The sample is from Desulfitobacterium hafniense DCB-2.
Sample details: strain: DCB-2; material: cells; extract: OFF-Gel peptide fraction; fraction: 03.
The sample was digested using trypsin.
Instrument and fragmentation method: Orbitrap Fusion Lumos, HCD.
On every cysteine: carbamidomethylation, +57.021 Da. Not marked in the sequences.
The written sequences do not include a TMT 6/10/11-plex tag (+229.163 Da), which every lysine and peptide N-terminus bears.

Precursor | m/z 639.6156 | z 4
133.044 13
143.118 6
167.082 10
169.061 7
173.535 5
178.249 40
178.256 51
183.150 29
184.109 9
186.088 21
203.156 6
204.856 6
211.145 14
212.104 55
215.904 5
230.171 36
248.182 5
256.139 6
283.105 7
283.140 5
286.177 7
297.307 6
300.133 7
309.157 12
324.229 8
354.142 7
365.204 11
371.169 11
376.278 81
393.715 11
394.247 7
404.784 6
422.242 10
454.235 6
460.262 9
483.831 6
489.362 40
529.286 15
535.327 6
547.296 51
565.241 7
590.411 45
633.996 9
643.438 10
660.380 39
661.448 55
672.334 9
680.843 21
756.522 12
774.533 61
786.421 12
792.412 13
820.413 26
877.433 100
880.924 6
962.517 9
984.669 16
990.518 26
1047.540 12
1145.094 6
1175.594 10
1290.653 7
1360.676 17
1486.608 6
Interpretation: ETSLCGLGQNAPNPILATLK
Confidence: 99%
Modified residues: only the fixed ones
Calculated monoisotopic mass: 2554.4195 Da
Error: +5.4 ppm
Intensity explained: 75%
Organism: Desulfitobacterium hafniense
Precursor neutral mass: 2554.433 Da
Peak assignments:
133.04,imm C(cam)
183.15,internal PI-CO
184.11,internal PN-CO
186.09,internal GQ
211.15,internal PI
212.10,internal PN
230.17,tag ion
283.14,internal NAP
286.18,internal LAT
300.13,internal GQN
309.16,internal PNP
324.23,internal PIL
371.17,internal GQNA
376.28,y1
422.24,internal PNPI
460.26,b2
483.83,y7-H2O²⁺
489.36,y2
529.29,b3-H2O
535.33,internal PNPIL
547.30,b3
590.41,y3
643.44,y4-H2O
660.38,b4
661.45,y4
756.52,y5-H2O
774.53,y5
792.41,a5
820.41,b5
877.43,b6
962.52,a7
984.67,y7
990.52,b7
1047.54,b8
1175.59,b9
1360.68,b11